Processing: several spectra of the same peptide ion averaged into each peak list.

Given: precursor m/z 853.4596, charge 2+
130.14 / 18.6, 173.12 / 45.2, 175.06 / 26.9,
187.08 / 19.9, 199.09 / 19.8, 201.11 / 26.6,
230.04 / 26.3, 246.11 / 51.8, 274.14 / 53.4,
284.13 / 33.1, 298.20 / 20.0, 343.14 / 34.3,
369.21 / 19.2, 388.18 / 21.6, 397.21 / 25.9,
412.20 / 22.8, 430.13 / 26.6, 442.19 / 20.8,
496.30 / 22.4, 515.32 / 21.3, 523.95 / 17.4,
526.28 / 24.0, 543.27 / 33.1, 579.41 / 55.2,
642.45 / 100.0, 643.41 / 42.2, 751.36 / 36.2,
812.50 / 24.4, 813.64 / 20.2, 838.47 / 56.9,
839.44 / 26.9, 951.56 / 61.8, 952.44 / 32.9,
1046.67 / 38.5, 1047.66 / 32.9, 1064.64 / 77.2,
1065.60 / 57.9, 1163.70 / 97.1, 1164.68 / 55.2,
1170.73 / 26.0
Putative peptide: SIDNIVILSGDQLYR [secure, 99%]
Mods: none
Elemental formula: C75H124N20O25
Calculated monoisotopic mass: 1704.9046 Da
Bond coverage: 9 of 14
Source protein: Glucose-1-phosphate adenylyltransferase large subunit 1, chloroplastic/amyloplastic (SH2, P55241)
Protein's organism: Zea mays
Order not shown by the fragments: S1-I2, D3-N4, G10-D11, Q12-Y14
Assigned peaks:
m/z 175.06: y1
m/z 579.41: y4
m/z 751.36: y6
m/z 838.47: y7
m/z 951.56: y8
m/z 1064.64: y9
m/z 1163.70: y10
m/z 201.11: b2
m/z 430.13: b4
m/z 543.27: b5
m/z 642.45: b6
m/z 523.95: y9-H2O++
m/z 298.20: b3-H2O
m/z 412.20: b4-H2O
m/z 526.28: b5-NH3
m/z 173.12: a2
m/z 515.32: a5
m/z 643.41: b6 iso1
m/z 839.44: y7 iso1
m/z 952.44: y8 iso1
m/z 1065.60: y9 iso1
m/z 1164.68: y10 iso1

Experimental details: Organism of origin: Zea mays. MS/MS fragmentation: HCD. Fragment masses are of low resolution, good to about 0.5 m/z.